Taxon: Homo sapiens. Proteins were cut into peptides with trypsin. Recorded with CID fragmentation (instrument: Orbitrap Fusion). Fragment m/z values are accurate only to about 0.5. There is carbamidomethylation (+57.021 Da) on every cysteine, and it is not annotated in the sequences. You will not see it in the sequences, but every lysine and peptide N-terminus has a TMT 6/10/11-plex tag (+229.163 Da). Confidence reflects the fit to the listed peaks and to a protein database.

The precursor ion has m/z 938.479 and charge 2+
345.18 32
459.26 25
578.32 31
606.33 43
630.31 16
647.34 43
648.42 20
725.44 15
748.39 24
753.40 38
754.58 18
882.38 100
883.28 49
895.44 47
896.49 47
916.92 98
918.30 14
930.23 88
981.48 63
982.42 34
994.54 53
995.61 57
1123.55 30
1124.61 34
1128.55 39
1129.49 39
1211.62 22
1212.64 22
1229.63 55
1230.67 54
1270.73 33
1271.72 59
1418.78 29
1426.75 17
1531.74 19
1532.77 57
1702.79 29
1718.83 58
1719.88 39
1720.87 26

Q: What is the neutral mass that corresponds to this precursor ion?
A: 1874.943 Da, from (m/z − 1.00728) × 2.

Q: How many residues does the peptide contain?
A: Number of residues: 13.

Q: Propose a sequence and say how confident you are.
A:
* DNFFEVFTPVFER: almost certain

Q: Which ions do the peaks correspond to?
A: 882.38 = b(5) | 981.48 = b(6) | 1229.63 = b(8) | 1230.67 = b(8) isotope | 994.54 = y(8) | 883.28 = b(5) isotope | 895.44 = y(7) | 606.33 = b(3) | 647.34 = y(5) | 1128.55 = b(7) | 753.40 = b(4) | 982.42 = b(6) isotope | 1270.73 = y(10) | 345.18 = b(1) | 578.32 = a(3) | 1123.55 = y(9) | 459.26 = b(2) | 748.39 = y(6) | 1212.64 = b(8)-17 | 1211.62 = b(8)-18 | 648.42 = y(5) isotope | 1531.74 = y(12) | 754.58 = b(4) isotope | 630.31 = y(5)-17 | 725.44 = a(4)

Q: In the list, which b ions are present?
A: b1, b2, b3, b4, b5, b6, b7 and b8.

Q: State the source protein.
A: DnaJ homolog subfamily C member 2 (DNAJC2, Q99543), residues 176 to 188.

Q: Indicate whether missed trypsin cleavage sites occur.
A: None present.

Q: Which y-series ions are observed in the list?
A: y5, y6, y7, y8, y9, y10 and y12.